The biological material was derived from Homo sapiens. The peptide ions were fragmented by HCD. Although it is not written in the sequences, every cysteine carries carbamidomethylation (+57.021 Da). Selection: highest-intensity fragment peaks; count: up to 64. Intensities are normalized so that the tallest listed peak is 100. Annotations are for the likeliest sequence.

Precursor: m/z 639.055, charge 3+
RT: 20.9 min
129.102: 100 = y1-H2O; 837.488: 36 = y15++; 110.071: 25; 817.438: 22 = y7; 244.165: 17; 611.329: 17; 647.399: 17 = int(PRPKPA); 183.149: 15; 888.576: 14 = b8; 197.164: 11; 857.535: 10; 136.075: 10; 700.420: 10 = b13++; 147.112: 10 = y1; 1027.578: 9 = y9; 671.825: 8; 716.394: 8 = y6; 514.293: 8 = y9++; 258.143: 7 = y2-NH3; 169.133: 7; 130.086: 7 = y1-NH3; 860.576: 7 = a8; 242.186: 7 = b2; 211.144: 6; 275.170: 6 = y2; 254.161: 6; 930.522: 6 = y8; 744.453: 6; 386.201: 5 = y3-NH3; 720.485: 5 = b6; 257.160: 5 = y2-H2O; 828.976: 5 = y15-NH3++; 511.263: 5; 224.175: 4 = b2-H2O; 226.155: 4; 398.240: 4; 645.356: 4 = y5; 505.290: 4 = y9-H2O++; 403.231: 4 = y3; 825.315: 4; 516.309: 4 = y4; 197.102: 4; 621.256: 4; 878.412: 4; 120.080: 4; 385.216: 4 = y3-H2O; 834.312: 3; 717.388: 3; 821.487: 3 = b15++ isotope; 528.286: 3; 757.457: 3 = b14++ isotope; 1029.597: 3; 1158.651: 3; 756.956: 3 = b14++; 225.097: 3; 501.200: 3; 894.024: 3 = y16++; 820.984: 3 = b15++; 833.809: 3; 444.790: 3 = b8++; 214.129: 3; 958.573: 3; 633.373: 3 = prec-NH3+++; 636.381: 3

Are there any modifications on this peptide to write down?
None.

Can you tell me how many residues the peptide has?
The peptide has 17 residues.

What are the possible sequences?
KIPRPKPAPLTAEIQQK
Conf.: 0.99

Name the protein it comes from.
Dipeptidyl peptidase 1 (CTSC, P53634), residues 211 to 227.